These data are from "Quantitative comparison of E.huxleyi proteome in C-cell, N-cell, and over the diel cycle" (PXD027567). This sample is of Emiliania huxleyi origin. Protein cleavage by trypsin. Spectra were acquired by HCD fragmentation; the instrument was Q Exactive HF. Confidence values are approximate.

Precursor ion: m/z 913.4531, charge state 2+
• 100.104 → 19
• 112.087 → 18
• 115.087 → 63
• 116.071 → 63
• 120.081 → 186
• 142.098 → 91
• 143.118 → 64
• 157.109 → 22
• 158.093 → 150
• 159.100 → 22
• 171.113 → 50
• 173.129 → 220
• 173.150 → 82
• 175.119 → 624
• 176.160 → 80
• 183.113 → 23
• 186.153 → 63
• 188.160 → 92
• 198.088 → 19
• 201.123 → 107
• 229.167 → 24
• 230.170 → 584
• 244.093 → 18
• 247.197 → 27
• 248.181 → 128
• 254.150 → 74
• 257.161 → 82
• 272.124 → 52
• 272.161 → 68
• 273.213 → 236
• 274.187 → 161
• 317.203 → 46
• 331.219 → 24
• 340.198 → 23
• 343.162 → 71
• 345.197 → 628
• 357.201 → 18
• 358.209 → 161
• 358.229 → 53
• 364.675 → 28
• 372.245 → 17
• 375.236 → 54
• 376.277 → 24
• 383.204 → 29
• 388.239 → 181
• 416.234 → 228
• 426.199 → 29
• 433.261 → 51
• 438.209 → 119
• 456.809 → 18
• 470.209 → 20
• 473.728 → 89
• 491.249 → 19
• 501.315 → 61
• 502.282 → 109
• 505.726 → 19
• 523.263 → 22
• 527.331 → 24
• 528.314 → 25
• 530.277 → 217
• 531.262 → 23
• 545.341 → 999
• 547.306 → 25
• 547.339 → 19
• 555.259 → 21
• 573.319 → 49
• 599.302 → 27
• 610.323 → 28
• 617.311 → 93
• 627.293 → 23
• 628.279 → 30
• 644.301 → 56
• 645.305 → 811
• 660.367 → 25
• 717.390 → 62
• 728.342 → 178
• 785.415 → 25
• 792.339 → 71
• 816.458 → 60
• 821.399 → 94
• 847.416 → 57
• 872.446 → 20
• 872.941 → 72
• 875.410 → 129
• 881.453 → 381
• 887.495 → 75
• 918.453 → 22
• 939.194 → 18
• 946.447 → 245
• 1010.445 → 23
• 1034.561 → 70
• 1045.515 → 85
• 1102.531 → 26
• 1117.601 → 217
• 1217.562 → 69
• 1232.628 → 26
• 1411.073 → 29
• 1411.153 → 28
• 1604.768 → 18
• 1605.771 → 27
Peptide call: (+229.16)-DANDM(+15.99)FAVGDAVTVR (high, 99%)
Modifications: a TMT 6/10/11-plex tag on the N-terminus and oxidation on M5; Intensity explained: 77%; Backbone bonds with an ion: 13 of 14
Marked peaks:
* 175.119 = y1
* 274.187 = y2
* 375.236 = y3
* 545.341 = y5
* 660.367 = y6
* 717.390 = y7
* 816.458 = y8
* 887.495 = y9
* 1034.561 = y10
* 345.197 = b1
* 416.234 = b2
* 530.277 = b3
* 645.305 = b4
* 792.339 = b5
* 1010.445 = b7
* 157.109 = y1-18
* 158.093 = y1-17
* 257.161 = y2-17
* 358.209 = y3-17
* 527.331 = y5-18
* 528.314 = y5-17
* 1117.601 = y11-64
* 1232.628 = y12-64
* 627.293 = b4-18
* 628.279 = b4-17
* 728.342 = b5-64
* 875.410 = b6-64
* 946.447 = b7-64
* 1045.515 = b8-64
* 1102.531 = b9-64
* 1217.562 = b10-64
* 317.203 = a1
* 388.239 = a2
* 502.282 = a3
* 617.311 = a4
* 881.453 = p-64^2
* 143.118 = internal-AV-28
* 171.113 = internal-AV
* 173.129 = internal-VT-28
* 183.113 = internal-VT-18
* 201.123 = internal-VT
* 244.093 = internal-GDA
* 254.150 = internal-AVT-18
* 272.124 = internal-VGD
* 272.161 = internal-AVT
* 343.162 = internal-AVGD
* 112.087 = immonium R-17
* 120.081 = immonium F
* 230.170 = intact tag